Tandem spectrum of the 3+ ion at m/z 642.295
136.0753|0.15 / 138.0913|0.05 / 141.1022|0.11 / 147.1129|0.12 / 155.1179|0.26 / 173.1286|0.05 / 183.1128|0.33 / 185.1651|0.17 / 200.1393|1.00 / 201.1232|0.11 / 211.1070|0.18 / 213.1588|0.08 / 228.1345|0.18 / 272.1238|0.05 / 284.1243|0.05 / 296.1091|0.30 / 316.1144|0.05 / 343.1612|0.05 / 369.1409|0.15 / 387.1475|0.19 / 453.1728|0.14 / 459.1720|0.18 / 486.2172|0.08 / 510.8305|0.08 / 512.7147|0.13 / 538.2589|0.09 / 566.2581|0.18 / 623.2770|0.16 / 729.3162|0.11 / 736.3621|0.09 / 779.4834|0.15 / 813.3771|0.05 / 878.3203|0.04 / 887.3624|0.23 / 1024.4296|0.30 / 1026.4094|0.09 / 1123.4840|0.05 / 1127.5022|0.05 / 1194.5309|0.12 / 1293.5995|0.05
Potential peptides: {"NLDSTTVAVHGEEIYC[Methylthio]K": "99%"}
Modifications: methylthio (MMTS) blocking on C16
Theoretical neutral mass: 1923.8706 Da
Backbone bonds with an ion: 10 of 16
Source protein: Cysteine and glycine-rich protein 1 (CSRP1, P21291)
Species: Homo sapiens
Neutral mass: 1923.863 Da
Fragment ions: {"a2": 200.1393, "int(TV-H2O)": 183.1128, "y2": 296.1091, "y8": 1024.4296, "y7": 887.3624, "b2": 228.1345, "b2-NH3": 211.1070, "y3": 459.1720, "imm(Y)": 136.0753, "int(HGEE)": 453.1728, "y8++": 512.7147, "y10": 1194.5309, "y1": 147.1129, "int(TV)": 201.1232, "int(TV-CO)": 173.1286, "b3": 343.1612, "y11": 1293.5995, "int(GEE)": 316.1144, "y9": 1123.4840}

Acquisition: Sample from Homo sapiens. Conditions of this sample: material: nuclear extract of leukemia cells; treatment: anti-BRD4 pull-down; extract: BRD4 immunopurification, on-bead digest. For digestion, trypsin was used. Spectra were acquired by HCD fragmentation; the instrument was Q Exactive.